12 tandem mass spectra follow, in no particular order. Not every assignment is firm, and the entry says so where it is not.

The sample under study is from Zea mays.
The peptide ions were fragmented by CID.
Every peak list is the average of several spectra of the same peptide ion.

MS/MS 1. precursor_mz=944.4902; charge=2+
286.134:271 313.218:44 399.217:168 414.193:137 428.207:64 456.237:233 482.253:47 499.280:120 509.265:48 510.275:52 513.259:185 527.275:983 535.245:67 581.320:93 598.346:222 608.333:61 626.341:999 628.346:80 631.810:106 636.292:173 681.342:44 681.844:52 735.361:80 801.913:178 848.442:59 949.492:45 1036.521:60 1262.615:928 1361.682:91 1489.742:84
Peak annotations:
- y4+, 535.245
- y5+, 636.292
- y6+, 735.361
- y7+, 848.442
- y8+, 949.492
- y9+, 1036.521
- y11+, 1262.615
- y11++, 631.810
- y12+, 1361.682
- y12++, 681.342
- y14+, 1489.742
- y15++, 801.913
- b3+, 286.134
- b4+, 399.217
- b5+, 456.237
- b6+, 527.275
- b7+, 626.341
- b6-H2O+, 509.265
- b7-H2O+, 608.333
- a6+, 499.280
- a7+, 598.346
- y12++ isotope, 681.844
Putative peptide: DAVIGAVPESTLVTC[Carbamidomethyl]IDK [99%]

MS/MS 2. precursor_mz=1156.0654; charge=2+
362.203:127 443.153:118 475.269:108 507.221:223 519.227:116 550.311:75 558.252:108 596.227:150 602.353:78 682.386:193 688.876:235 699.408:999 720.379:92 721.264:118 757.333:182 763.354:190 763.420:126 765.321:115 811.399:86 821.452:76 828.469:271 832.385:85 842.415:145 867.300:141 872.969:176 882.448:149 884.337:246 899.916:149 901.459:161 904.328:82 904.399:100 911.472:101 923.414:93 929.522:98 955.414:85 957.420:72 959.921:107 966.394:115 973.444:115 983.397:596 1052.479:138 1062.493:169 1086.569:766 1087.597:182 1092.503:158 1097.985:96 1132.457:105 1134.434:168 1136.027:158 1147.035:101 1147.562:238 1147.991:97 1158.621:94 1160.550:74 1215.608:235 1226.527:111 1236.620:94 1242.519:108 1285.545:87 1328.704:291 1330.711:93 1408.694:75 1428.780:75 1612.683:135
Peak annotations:
- y5+, 602.353
- y6+, 699.408
- y10+, 1086.569
- y11+, 1215.608
- y12+, 1328.704
- b7+, 721.264
- b8+, 884.337
- b9+, 983.397
- b15+, 1612.683
- y6-NH3+, 682.386
- y8-NH3+, 911.472
- b8-NH3+, 867.300
- a9+, 955.414
- prec-H2O++, 1147.035
Putative peptide: ATMSNTDYVLEGTTQPQSIVR [90%]

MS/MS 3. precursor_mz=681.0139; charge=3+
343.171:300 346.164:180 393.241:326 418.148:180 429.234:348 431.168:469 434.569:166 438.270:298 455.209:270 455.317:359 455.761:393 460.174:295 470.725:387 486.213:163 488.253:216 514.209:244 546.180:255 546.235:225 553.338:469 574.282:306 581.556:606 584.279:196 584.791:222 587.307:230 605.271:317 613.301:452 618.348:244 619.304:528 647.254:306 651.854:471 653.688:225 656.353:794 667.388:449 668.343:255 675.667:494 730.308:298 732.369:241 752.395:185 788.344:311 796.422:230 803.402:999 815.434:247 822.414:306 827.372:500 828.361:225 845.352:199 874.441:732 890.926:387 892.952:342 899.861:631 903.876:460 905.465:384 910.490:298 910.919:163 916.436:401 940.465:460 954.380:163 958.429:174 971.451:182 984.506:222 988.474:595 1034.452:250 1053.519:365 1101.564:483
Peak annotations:
- y6+, 732.369
- y7+, 803.402
- y8+, 874.441
- y9+, 988.474
- y10+, 1101.564
- y12++, 656.353
- b7+, 730.308
- b8+, 827.372
- b10+, 1053.519
- y9-NH3+, 971.451
- internal AQAC[Carbamidomethyl], 431.168
- internal PLIN, 438.270
Putative peptide: DAAQAC[Carbamidomethyl]LPLINAALDDIEK [90%]

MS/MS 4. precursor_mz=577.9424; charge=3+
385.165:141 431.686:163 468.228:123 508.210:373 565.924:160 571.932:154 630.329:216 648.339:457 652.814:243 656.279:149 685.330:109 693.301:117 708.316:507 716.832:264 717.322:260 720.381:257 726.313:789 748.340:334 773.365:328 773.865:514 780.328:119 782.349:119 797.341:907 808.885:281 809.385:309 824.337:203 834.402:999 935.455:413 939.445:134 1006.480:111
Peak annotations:
- y4+, 648.339
- y6+, 834.402
- y7+, 935.455
- y7++, 468.228
- y8+, 1006.480
- b7+, 726.313
- b8+, 797.341
- y4-H2O+, 630.329
- y13-H2O++, 748.340
- b7-H2O+, 708.316
- prec-H2O+++, 571.932
- internal PDAT, 385.165
Putative peptide: AFTHGPDATDAW[Oxidation]LWK [45%]; or AFTHGPDATDAWLW[Oxidation]K [45%]

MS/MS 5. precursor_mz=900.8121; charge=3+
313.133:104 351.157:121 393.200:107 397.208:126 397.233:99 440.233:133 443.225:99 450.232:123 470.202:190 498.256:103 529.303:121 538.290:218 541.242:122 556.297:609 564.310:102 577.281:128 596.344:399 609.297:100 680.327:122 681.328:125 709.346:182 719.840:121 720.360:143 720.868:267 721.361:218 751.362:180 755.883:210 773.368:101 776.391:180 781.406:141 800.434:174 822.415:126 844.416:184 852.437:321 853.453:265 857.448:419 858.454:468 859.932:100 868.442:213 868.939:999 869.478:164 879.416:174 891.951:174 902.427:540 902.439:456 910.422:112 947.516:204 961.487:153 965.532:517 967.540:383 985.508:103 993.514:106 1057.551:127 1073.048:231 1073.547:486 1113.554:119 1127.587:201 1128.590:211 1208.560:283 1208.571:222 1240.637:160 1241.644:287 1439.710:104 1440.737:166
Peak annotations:
- y6+, 596.344
- y8+, 800.434
- y9+, 857.448
- y10+, 985.508
- y12+, 1127.587
- y12++, 564.310
- y15+, 1439.710
- y15++, 720.360
- y16++, 755.883
- y19++, 868.442
- y23++, 1073.048
- y28+++, 853.453
- b6+, 443.225
- b7+, 556.297
- b9+, 781.406
- b10+, 852.437
- b11+, 965.532
- y19-NH3++, 859.932
- b7-H2O+, 538.290
- b11-H2O+, 947.516
- y23++ isotope, 1073.547
- y12+ isotope, 1128.590
- y15+ isotope, 1440.737
Putative peptide: AASVGGIPQAIPGAAPSQAAQGGFGPGLPR [90%]

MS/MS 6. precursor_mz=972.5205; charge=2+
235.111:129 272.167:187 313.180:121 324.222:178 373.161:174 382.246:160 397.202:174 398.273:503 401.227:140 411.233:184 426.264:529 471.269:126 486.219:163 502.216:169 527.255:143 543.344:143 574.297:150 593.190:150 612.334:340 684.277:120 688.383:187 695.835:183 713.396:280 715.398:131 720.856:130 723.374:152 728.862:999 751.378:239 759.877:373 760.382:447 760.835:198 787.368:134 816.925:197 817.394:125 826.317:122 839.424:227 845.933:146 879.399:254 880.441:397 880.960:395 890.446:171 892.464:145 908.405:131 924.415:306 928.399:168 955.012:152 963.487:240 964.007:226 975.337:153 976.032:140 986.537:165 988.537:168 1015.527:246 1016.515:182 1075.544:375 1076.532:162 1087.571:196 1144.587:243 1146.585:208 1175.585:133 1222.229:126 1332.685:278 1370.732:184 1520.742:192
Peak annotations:
- y3+, 411.233
- y4+, 574.297
- y8+, 986.537
- y9+, 1087.571
- y12+, 1332.685
- y13++, 759.877
- y16++, 880.441
- b4+, 313.180
- b5+, 426.264
- b6+, 612.334
- b7+, 713.396
- b11+, 1015.527
- b12+, 1144.587
- b14+, 1370.732
- y13-NH3++, 751.378
- b9-H2O+, 839.424
- a5+, 398.273
- prec-H2O++, 963.487
- prec-NH3++, 964.007
- y13++ isotope, 760.382
- b11+ isotope, 1016.515
Putative peptide: ALAGLWTSGTGEIIYHVR [99%]

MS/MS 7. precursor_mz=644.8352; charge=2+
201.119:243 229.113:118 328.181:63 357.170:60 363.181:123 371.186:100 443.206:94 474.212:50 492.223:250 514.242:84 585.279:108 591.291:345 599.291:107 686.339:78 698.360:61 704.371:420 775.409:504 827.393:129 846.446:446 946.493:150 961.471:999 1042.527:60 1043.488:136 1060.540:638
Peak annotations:
- y3+, 363.181
- y4+, 492.223
- y5+, 591.291
- y6+, 704.371
- y7+, 775.409
- y8+, 846.446
- y9+, 961.471
- y10+, 1060.540
- b2+, 229.113
- b3+, 328.181
- b4+, 443.206
- b5+, 514.242
- b6+, 585.279
- b7+, 698.360
- y4-H2O+, 474.212
- y10-H2O+, 1042.527
- a2+, 201.119
- internal VDAA, 357.170
- internal DAAL, 371.186
Putative peptide: DIVDAALVESEK [99%]

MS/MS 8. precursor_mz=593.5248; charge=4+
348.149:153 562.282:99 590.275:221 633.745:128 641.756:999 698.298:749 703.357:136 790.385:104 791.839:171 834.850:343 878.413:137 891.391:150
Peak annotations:
- y7+, 878.413
- y10++, 641.756
- y11++, 698.298
- y13++, 834.850
- y14++, 891.391
- b3+, 348.149
- b5+, 590.275
- b6+, 703.357
- b7+, 790.385
- a5+, 562.282
Putative peptide: AFELELSWIC[Carbamidomethyl]DESNHQHQK [90%]

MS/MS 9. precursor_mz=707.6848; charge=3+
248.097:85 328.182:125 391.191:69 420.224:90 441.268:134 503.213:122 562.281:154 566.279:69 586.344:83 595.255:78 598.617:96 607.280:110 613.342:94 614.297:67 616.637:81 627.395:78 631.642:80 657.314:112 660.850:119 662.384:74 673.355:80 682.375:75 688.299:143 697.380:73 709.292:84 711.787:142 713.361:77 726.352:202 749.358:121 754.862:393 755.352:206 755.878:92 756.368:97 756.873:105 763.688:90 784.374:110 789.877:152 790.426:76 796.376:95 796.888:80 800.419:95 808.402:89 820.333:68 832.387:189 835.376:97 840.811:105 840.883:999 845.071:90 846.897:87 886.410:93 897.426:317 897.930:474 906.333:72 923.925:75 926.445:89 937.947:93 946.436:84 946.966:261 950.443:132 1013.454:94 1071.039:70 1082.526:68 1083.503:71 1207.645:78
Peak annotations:
- y5+, 673.355
- y12++, 726.352
- y13++, 754.862
- y15++, 840.883
- y16++, 897.426
- y16+++, 598.617
- y17++, 946.966
- y17+++, 631.642
- b3+, 328.182
- b4+, 441.268
- y15-NH3++, 832.387
- y17-H2O++, 937.947
- b15-H2O++, 784.374
- y13++ isotope, 755.352
- y16++ isotope, 897.930
Putative peptide: DLVIGN[Deamidated]GPQGPFDHHFELK [90%]

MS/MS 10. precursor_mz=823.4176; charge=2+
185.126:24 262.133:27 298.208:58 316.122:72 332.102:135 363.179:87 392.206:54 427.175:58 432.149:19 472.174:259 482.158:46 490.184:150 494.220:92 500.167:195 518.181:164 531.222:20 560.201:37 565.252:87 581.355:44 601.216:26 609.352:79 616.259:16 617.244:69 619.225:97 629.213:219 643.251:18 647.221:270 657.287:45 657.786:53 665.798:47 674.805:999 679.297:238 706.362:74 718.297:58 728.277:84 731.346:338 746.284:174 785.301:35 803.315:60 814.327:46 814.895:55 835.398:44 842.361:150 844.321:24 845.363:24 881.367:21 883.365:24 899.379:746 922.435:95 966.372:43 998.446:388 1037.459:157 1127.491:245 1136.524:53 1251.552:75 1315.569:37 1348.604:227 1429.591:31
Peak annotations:
- y4+, 392.206
- y7+, 706.362
- y8+, 835.398
- y9+, 922.435
- y10+, 1037.459
- y11+, 1136.524
- y12+, 1251.552
- y13+, 1348.604
- y13++, 674.805
- y14++, 731.346
- b2+, 185.126
- b3+, 298.208
- b6+, 609.352
- y13-H2O++, 665.798
- a6+, 581.355
- prec-NH3++, 814.895
- internal DSE, 332.102
- internal PDVD, 427.175
- internal PDVDSE, 643.251
Putative peptide: ALLPDVDSESNIGSTK [99%]

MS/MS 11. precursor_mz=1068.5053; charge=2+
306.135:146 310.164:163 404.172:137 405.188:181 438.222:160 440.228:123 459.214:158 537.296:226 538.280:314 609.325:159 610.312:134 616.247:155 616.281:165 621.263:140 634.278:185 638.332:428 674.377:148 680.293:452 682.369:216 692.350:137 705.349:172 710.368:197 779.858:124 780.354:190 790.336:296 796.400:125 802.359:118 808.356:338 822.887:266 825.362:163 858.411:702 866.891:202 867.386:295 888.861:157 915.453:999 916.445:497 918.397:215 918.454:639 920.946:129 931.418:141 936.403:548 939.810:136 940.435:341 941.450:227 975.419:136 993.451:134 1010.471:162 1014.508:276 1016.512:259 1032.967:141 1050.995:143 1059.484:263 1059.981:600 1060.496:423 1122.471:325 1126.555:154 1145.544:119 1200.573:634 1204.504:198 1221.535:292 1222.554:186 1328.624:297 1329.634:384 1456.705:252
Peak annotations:
- y2+, 310.164
- y3+, 438.222
- y4+, 537.296
- y5+, 638.332
- y7+, 858.411
- y8+, 915.453
- y9+, 1014.508
- y11+, 1200.573
- y13+, 1328.624
- y14+, 1456.705
- y16++, 822.887
- y19++, 1032.967
- b3+, 405.188
- b6+, 680.293
- b7+, 808.356
- b9+, 936.403
- b10+, 993.451
- b11+, 1122.471
- b12+, 1221.535
- y18-NH3++, 931.418
- b7-H2O+, 790.336
- b9-H2O+, 918.397
- b10-H2O+, 975.419
- b12-NH3+, 1204.504
- a7+, 780.354
- prec-H2O++, 1059.484
- prec-NH3++, 1059.981
- internal SSTQ, 404.172
- y8+ isotope, 916.445
- prec-NH3++ isotope, 1060.496
- b12+ isotope, 1222.554
- y13+ isotope, 1329.634
Putative peptide: AWFSSTQGAGEVGGYTVQYK [99%]

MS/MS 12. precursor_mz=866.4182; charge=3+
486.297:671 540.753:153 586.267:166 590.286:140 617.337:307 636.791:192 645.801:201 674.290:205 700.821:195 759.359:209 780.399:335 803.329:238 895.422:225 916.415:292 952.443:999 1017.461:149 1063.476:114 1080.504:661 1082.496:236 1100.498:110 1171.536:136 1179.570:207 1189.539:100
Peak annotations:
- y4+, 486.297
- y5+, 617.337
- y6+, 780.399
- y7+, 895.422
- y8+, 952.443
- y9+, 1080.504
- y9++, 540.753
- y10+, 1179.570
- y10++, 590.286
- b7+, 674.290
- b8+, 803.329
- b9+, 916.415
- b10+, 1017.461
- b12+, 1189.539
- y9-NH3+, 1063.476
- y11-NH3++, 645.801
- b11-H2O+, 1100.498
- b12-H2O+, 1171.536
Putative peptide: AGDSTLEELTTATQVQGDYMPITR [99%]